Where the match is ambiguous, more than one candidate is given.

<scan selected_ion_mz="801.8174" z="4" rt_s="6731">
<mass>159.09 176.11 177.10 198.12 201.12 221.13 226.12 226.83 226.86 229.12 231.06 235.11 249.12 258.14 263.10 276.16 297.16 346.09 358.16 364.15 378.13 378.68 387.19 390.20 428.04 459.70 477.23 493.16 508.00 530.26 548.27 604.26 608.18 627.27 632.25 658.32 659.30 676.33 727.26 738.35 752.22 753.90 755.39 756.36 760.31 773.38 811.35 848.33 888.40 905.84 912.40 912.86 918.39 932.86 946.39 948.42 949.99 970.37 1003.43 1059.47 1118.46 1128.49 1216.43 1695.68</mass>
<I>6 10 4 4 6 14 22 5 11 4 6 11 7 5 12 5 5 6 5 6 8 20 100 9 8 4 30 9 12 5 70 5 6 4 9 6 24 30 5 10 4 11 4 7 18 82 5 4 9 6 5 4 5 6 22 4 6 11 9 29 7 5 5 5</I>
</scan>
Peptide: FTDMHQWIC[Glutathione]DLEDFDDDPQASNEK (85%)
PTMs: glutathionylation on C9; Elemental formula: C134H190N34O52S3; Precursor mass error: -0.8 ppm; Explained intensity: 82%; Bonds covered: 18 of 23; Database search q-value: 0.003; Measured neutral mass: 3203.240 Da; Residues the ladder does not order: F1-T2, M4-H5, C9-L11, E23-K24
What each peak is:
imm(W) 159.09
internal-PQ-CO 198.12
internal-DL-CO 201.12
a2 221.13
internal-PQ 226.12
internal-DL 229.12
internal-DD 231.06
internal-DF-CO 235.11
b2 249.12
y2-H2O 258.14
internal-DF 263.10
y2 276.16
internal-PQA 297.16
internal-DDD 346.09
internal-DLE 358.16
b3 364.15
internal-DFD 378.13
y7-NH3 2+ 378.68
y7 2+ 387.19
y3 390.20
y4 477.23
internal-DFDD 493.16
y5-H2O 530.26
y5 548.27
internal-PQASNE 627.27
b5 632.25
y6-H2O 658.32
y6-NH3 659.30
y6 676.33
y7-NH3 756.36
b6 760.31
y7 773.38
b11 2+ 848.33
y8 888.40
b12 2+ 912.86
a7 918.39
b7 946.39
b13 2+ 970.37
y9 1003.43
b8 1059.47
y10 1118.46

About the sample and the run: organism=Escherichia coli. Cells were lysed in guanidinium buffer, proteins precipitated on filter plates and digested with trypsin, and phosphopeptides enriched with Fe-NTA beads. Experimental condition: material: cells. Digested with trypsin. The experiment used HCD for fragmentation.